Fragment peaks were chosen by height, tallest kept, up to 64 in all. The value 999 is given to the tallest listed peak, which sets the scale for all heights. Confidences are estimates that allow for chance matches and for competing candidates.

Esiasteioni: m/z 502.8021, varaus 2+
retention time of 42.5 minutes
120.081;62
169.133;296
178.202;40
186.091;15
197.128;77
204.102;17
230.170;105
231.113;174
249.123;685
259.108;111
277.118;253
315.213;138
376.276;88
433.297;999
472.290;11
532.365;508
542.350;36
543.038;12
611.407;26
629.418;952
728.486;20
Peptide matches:
- EFVPVGK[TMT6plex] 99%
Formula: C45[13C]4H78N9[15N]O12; Monoisotopic mass: 1003.5905 Da; Matched intensity: 93%; Backbone bonds with an ion: 5 of 6; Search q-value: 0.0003; From protein: Starch-binding domain-containing protein 1 (Stbd1, Q8C7E7); Position in protein: 114-120; Species: Mus musculus; Residues whose order the peaks leave open: E1-F2
Marked peaks: imm(F) = 120.081, int(VP-28) = 169.133, int(VP) = 197.128, tag ion = 230.170, a(2) = 249.123, b(2)-18 = 259.108, b(2) = 277.118, y(4)^2 = 315.213, y(1) = 376.276, y(2) = 433.297, y(3) = 532.365, y(4)-18 = 611.407, y(4) = 629.418, y(5) = 728.486

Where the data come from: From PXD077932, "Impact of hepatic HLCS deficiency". Organism: Mus musculus. Conditions of this sample: run type: fraction series; material: liver; genotype: Hlcs floxed; time: 24 h fasted; tmt mix: eGFP-injected control and iCre-injected Hlcs liver knockout; fraction: 18. The protein sample was treated with trypsin for digestion. Instrument used: Orbitrap Fusion Lumos. Fragmentation used: HCD.